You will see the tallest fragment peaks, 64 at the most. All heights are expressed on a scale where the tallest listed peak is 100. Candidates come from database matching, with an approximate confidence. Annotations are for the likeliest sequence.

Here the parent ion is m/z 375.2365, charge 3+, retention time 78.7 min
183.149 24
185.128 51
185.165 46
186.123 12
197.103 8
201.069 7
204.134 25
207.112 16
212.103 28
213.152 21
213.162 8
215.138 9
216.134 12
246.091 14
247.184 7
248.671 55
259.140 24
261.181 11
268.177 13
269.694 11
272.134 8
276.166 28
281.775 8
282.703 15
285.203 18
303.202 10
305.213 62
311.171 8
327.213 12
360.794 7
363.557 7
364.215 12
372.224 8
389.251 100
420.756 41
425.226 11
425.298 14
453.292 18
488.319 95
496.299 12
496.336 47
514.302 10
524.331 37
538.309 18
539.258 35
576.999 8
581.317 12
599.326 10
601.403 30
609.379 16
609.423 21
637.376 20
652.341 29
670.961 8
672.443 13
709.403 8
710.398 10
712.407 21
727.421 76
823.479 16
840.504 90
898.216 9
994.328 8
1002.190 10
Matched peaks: 185.128 [b2], 186.123 [y2-H2O], 204.134 [y2], 303.202 [y3], 311.171 [int PNV], 327.213 [int LGR], 364.215 [y7 2+], 420.756 [y8 2+], 425.226 [int GRPN], 514.302 [y5], 710.398 [y7-NH3], 727.421 [y7], 823.479 [y8-NH3], 840.504 [y8]
Peptide call: LAVLGRPNVGK - 99%
Formula: C50H90N16O13; Monoisotopic mass: 1122.6873 Da; Explained intensity: 26%; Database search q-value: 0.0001; Taxon: Chlorobaculum tepidum; Neutral mass: 1122.688 Da
Likely co-fragmented peptide: RKPAALVLTR (3+), giving 276.166 [y2], 285.203 [b2], 389.251 [y3], 453.292 [b4], 488.319 [y4], 524.331 [b5], 601.403 [y5], 672.443 [y6]

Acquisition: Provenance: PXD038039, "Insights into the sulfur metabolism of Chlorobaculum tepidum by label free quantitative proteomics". Sampled organism(s): Chlorobaculum tepidum TLS. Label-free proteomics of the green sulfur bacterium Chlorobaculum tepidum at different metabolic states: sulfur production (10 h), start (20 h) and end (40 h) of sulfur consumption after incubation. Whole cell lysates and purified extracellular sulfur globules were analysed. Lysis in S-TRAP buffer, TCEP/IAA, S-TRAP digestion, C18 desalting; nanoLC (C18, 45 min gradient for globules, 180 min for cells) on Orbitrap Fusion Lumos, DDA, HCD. Experimental condition: material: whole cell lysate; time: 20 hours post incubation. enzyme=trypsin. The method of fragmentation was HCD.